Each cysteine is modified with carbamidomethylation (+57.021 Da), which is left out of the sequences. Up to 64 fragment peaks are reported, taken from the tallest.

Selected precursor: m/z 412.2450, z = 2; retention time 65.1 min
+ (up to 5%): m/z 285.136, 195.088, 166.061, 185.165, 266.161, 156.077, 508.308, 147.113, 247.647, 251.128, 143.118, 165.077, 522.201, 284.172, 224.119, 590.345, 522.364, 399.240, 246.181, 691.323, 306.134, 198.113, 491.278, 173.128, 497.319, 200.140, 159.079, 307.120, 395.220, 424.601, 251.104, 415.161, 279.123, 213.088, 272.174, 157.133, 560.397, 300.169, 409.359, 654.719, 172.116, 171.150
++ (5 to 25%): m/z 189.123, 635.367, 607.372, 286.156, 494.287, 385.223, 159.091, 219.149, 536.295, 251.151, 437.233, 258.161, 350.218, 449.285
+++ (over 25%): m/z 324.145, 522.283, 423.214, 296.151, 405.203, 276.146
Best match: HWVVIVA
Probability correct: 0.65
Could also be: something else (0.35)
Fragment ions: 189.12 = y2 +VA, 324.15 = b2 +HW, 423.21 = b3 +V, 522.28 = b4 +V, 635.37 = b5 +I, 306.13 = b2-H2O, 405.20 = b3-H2O, 296.15 = a2, 395.22 = a3, 494.29 = a4, 607.37 = a5, 258.16 = int. WV-CO, 286.16 = int. WV, 385.22 = int. WVV, 159.09 = imm. W

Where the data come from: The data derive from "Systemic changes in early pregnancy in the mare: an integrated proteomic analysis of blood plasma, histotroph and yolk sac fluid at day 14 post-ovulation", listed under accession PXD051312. Organism(s): Equus caballus. Proteolysis: trypsin. Peptide fragmentation: HCD.